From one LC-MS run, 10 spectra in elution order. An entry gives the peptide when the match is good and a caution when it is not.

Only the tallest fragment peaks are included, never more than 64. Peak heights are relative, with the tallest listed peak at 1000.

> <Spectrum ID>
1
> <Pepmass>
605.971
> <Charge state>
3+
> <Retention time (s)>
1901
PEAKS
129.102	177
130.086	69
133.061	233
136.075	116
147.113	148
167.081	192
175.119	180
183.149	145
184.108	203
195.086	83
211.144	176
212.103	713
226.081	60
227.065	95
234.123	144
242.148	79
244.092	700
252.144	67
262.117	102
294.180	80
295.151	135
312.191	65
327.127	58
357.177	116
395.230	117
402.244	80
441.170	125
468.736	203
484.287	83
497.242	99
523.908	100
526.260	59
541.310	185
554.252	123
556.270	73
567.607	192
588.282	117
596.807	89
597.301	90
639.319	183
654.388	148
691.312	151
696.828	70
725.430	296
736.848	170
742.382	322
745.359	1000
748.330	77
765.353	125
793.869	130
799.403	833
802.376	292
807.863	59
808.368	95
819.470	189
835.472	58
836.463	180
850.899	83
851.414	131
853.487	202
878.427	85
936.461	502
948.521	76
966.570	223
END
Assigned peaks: 175.12 (y1), 183.15 (a2), 184.11 (internal PN-28), 195.09 (internal HG), 211.14 (b2), 212.10 (internal PN), 226.08 (internal NE-18), 244.09 (internal NE), 327.13 (internal NPD), 357.18 (internal ENL), 402.24 (y3), 441.17 (internal NPDN), 468.74 (y8^2+), 497.24 (y13^3+), 554.25 (internal PDNNI), 567.61 (y15^3+), 639.32 (y11^2+), 691.31 (internal PDNNIH), 696.83 (y12^2+), 736.85 (y13-17^2+), 742.38 (y6), 745.36 (y13^2+), 748.33 (b7-17), 765.35 (b7), 793.87 (y14-17^2+), 799.40 (y7), 802.38 (y14^2+), 850.90 (y15^2+), 878.43 (b8), 936.46 (y8)
Hits:
#1 IPNPDNNIHGPNENLR picked at isotope +2, 99%
Chemical formula: C76H120N26O26
Share of listed intensity explained: 63%
Bond coverage: 11 of 15
Precursor neutral mass: 1814.891 Da (M+2 peak)

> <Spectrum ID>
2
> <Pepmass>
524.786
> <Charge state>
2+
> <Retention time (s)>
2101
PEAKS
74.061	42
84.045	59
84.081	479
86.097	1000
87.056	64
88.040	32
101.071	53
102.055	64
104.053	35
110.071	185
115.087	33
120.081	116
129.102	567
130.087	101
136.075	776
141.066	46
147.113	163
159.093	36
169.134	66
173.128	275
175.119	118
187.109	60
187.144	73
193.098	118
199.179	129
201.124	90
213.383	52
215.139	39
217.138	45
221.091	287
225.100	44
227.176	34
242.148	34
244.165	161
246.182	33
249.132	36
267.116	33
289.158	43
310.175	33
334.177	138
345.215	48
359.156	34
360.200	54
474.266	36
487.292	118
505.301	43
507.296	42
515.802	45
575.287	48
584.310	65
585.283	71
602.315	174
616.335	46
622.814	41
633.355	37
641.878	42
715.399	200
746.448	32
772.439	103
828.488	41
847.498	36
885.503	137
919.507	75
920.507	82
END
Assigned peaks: -
Hits: no peptide assigned
Precursor neutral mass: 1047.557 Da

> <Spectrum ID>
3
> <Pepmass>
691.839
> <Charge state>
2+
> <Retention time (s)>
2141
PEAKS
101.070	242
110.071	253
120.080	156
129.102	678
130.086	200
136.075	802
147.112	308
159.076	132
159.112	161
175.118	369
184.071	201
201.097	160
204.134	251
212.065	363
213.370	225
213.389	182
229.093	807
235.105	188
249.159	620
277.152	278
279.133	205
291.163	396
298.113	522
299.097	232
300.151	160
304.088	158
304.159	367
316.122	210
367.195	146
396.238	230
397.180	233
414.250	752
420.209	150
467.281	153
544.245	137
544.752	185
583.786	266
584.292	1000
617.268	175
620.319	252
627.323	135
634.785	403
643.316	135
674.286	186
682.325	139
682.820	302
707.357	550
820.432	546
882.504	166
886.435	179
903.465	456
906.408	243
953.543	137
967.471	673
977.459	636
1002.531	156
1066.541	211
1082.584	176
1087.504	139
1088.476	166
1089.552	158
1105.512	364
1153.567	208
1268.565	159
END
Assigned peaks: 129.10 (y1-18), 130.09 (y1-17), 147.11 (y1), 201.10 (a2), 212.07 (b2-17), 229.09 (b2), 291.16 (y3), 298.11 (b3-18), 299.10 (b3-17), 300.15 (internal LEG), 316.12 (b3), 397.18 (b4-18), 420.21 (y4), 620.32 (y6), 682.33 (p-18^2+), 682.82 (p-17^2+), 707.36 (y7), 820.43 (y8), 967.47 (y9), 1066.54 (y10), 1153.57 (y11)
Hits:
#1 NNSVM[Oxidation]LSSLEGSK picked at isotope +1, 99%
Chemical formula: C55H96N16O23S
Share of listed intensity explained: 38%
Bond coverage: 9 of 12
Precursor neutral mass: 1381.663 Da (M+1 peak)

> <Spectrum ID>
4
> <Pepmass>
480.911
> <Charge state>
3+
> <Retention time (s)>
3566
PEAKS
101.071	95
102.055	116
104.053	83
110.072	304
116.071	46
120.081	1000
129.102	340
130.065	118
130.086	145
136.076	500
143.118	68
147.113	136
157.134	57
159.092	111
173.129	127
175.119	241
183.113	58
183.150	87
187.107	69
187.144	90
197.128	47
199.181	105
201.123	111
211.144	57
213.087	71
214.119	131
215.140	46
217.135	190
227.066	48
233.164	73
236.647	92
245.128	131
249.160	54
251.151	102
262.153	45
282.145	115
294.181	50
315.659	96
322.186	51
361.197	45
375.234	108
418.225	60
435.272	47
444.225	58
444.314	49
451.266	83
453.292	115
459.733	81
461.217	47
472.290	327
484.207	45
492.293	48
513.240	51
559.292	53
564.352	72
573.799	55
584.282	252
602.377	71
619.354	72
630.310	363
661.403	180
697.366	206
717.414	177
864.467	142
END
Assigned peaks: 102.06 (imm(E)), 120.08 (imm(F)), 136.08 (imm(Y)), 175.12 (y1), 214.12 (b2), 236.65 (y4^2+), 245.13 (y2-17), 262.15 (y2), 375.23 (y3), 472.29 (y4), 559.29 (b5-18), 619.35 (y5)
Hits:
#1 VNYSIEDFPLSR picked at isotope +1, 99%
Chemical formula: C65H98N16O21
Share of listed intensity explained: 34%
Bond coverage: 6 of 11
Precursor neutral mass: 1439.711 Da (M+1 peak)

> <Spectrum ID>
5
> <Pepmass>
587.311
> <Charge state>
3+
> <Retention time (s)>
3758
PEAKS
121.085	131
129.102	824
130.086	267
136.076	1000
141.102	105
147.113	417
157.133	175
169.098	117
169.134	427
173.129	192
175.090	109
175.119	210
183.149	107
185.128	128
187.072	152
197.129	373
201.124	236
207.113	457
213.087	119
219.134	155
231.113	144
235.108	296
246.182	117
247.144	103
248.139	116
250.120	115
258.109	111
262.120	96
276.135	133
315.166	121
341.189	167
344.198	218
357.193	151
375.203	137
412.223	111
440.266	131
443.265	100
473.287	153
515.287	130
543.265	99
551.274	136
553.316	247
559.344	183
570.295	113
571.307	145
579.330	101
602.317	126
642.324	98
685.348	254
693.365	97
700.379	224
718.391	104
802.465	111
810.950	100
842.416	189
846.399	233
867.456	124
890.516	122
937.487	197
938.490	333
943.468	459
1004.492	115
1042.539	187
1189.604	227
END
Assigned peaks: 129.10 (y1-18), 130.09 (y1-17), 147.11 (y1), 248.14 (a2), 276.14 (b2), 341.19 (y3), 344.20 (internal FVP), 357.19 (b3-18), 375.20 (b3), 440.27 (y4), 443.27 (internal FVPV), 553.32 (b5-18), 571.31 (y5), 685.35 (y6), 693.37 (y12^2+), 700.38 (b6-18), 718.39 (b6), 1042.54 (y9), 1189.60 (b10)
Hits:
#1 QFVPVFITE[Methyl]NMVGHK, 85%
Chemical formula: C82H126N20O21S
Share of listed intensity explained: 33%
Bond coverage: 8 of 14
Precursor neutral mass: 1758.911 Da

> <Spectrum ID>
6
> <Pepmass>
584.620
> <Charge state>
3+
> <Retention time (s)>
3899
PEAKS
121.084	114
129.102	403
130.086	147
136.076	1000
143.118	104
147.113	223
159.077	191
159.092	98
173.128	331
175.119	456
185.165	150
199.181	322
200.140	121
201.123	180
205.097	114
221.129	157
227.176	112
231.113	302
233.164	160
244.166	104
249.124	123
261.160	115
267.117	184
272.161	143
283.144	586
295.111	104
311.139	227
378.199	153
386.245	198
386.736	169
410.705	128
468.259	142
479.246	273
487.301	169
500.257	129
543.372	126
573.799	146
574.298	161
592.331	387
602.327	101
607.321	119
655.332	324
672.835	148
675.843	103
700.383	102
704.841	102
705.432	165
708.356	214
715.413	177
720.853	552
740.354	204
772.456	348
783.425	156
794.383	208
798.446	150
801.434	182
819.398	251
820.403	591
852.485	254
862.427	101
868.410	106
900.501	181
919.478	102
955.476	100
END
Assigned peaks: 159.08 (b2), 175.12 (y1), 244.17 (a3), 272.16 (b3), 468.26 (y8-64^2+), 487.30 (y4), 500.26 (y8^2+), 602.33 (y5), 704.84 (y11^2+), 708.36 (y12-64^2+), 715.41 (y6), 740.35 (y12^2+), 798.45 (y7-64)
Hits:
#1 TGLAFFDHM[Oxidation]LDQLAR picked at isotope +1, 85%
Chemical formula: C78H119N21O23S
Share of listed intensity explained: 17%
Bond coverage: 8 of 14
Precursor neutral mass: 1750.838 Da (M+1 peak)

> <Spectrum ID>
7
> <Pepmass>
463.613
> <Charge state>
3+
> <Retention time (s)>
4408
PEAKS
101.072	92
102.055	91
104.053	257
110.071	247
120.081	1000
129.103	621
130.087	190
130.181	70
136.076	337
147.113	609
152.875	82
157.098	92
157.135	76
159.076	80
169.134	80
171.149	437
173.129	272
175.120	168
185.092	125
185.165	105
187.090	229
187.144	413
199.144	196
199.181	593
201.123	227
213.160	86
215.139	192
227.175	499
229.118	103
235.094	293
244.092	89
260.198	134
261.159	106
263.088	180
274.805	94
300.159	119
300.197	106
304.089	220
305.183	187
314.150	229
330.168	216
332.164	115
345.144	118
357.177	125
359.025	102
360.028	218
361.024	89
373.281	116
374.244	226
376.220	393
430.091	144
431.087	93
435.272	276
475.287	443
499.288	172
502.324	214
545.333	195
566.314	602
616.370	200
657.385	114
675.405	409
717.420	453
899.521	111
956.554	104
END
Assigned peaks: 102.06 (imm(E)), 120.08 (imm(F)), 129.10 (y1-18), 130.09 (y1-17), 147.11 (y1), 187.14 (y3^2+), 199.18 (a2), 227.18 (b2), 260.20 (y2), 314.15 (internal FPS-18), 332.16 (internal FPS), 345.14 (internal TNE), 357.18 (internal NEL), 373.28 (y3), 374.24 (b3), 502.32 (y4), 616.37 (y5), 717.42 (y6), 899.52 (y8-18)
Hits:
#1 LLFPSLTNELLK picked at isotope +1, 99%
Chemical formula: C66H110N14O18
Share of listed intensity explained: 42%
Bond coverage: 8 of 11
Precursor neutral mass: 1387.817 Da (M+1 peak)

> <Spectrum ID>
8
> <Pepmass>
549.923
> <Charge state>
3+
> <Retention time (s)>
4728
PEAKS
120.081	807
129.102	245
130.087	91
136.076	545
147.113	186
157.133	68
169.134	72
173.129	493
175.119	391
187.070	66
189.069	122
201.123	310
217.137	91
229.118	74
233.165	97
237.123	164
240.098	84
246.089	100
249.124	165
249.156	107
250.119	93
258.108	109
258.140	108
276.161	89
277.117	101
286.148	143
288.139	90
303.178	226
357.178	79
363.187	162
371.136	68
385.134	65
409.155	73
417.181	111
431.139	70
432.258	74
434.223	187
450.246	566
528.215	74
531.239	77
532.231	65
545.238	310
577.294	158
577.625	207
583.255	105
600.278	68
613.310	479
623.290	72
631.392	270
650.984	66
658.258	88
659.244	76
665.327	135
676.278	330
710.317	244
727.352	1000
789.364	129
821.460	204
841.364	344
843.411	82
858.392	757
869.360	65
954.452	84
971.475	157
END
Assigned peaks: 120.08 (imm(F)), 136.08 (imm(Y)), 175.12 (y1), 189.07 (b2), 201.12 (internal VE-28), 229.12 (internal VE), 240.10 (internal EQ-18), 246.09 (internal MN), 258.11 (internal EQ), 286.15 (y2-17), 288.14 (b3), 303.18 (y2), 357.18 (internal VEQ), 409.16 (internal MNY), 417.18 (b4), 450.25 (y3), 528.22 (b5-17), 545.24 (b5), 613.31 (y4), 676.28 (b6), 727.35 (y5), 789.36 (b7), 841.36 (y6-17), 858.39 (y6), 954.45 (y7-17), 971.48 (y7)
Hits:
#1 MGVEQMLMNYFQR picked at isotope +1, 99%
Chemical formula: C71H111N19O20S3
Share of listed intensity explained: 61%
Bond coverage: 11 of 12
Precursor neutral mass: 1646.747 Da (M+1 peak)

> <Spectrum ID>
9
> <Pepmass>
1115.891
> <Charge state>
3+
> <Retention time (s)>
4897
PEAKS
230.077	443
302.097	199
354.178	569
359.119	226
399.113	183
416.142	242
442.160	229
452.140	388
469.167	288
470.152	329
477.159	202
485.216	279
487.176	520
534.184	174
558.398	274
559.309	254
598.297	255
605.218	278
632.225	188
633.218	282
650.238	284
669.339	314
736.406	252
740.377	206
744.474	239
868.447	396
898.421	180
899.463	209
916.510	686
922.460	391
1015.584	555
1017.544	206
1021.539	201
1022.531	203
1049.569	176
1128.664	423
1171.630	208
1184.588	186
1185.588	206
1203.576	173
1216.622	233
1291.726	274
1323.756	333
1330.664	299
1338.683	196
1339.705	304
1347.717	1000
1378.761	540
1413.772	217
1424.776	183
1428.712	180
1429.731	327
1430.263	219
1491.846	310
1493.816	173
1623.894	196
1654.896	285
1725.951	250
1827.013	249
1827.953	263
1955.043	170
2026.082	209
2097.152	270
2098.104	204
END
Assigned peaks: 230.08 (b2), 302.10 (internal DEG), 354.18 (internal PQQ), 359.12 (b3), 399.11 (b4-17), 416.14 (b4), 469.17 (b5-18), 470.15 (b5-17), 485.22 (internal PQQM), 487.18 (b5), 558.40 (y5), 632.23 (b6-18), 633.22 (b6-17), 650.24 (b6), 669.34 (internal PQQMLA), 744.47 (y7), 916.51 (y9), 1015.58 (y10), 1128.66 (y11), 1291.73 (y12), 1347.72 (y25^2+), 1378.76 (y13), 1491.85 (y14), 1654.90 (y15), 1725.95 (y16), 1827.01 (y17), 1955.04 (y18), 2026.08 (y19), 2097.15 (y20)
Hits:
#1 NDEGAYPQQMLAAQTAYLSYIVGDADKIIGK picked at isotope +2, 98%
Chemical formula: C148H231N37O49S
Share of listed intensity explained: 55%
Bond coverage: 19 of 30
Precursor neutral mass: 3344.651 Da (M+2 peak)

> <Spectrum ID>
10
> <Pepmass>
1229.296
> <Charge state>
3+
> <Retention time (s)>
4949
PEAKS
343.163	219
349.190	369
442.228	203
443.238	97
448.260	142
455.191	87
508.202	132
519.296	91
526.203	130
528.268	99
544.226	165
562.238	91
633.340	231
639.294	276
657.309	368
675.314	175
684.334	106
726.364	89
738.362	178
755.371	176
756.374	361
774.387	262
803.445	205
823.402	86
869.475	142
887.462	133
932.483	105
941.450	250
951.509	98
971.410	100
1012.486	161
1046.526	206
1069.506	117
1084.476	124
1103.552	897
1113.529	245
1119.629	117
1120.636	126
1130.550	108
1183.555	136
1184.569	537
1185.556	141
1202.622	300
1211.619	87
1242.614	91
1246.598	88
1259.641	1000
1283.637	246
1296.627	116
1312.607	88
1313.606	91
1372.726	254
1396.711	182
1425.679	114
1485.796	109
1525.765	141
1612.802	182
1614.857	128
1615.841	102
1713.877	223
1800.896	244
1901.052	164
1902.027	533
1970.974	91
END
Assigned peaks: 349.19 (y3), 448.26 (y4), 519.30 (y5), 544.23 (b5-18), 562.24 (b5), 633.34 (y6), 657.31 (b6-18), 675.31 (b6), 756.37 (b7-18), 774.39 (b7), 803.45 (y8), 887.46 (b8), 932.48 (y9), 1046.53 (y10), 1103.55 (y11), 1113.53 (b10-17), 1130.55 (b10), 1202.62 (y12), 1211.62 (y24-17^2+), 1242.61 (y13-17), 1259.64 (y13), 1372.73 (y14), 1485.80 (y15), 1614.86 (y16)
Hits:
#1 ETETTIVINEDPVTEEGIVEILGVGNEGINAVMAK picked at isotope +2, 98%
Chemical formula: C158H263N39O59S
Share of listed intensity explained: 48%
Bond coverage: 18 of 34
Precursor neutral mass: 3684.866 Da (M+2 peak)

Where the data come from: Taxonomy: Maribacter sp. MAR_2009_72. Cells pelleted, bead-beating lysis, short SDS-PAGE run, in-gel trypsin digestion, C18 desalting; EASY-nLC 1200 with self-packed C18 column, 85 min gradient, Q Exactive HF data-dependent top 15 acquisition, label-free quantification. Digestion of the proteins employed trypsin. Data were collected with HCD fragmentation on Q Exactive HF.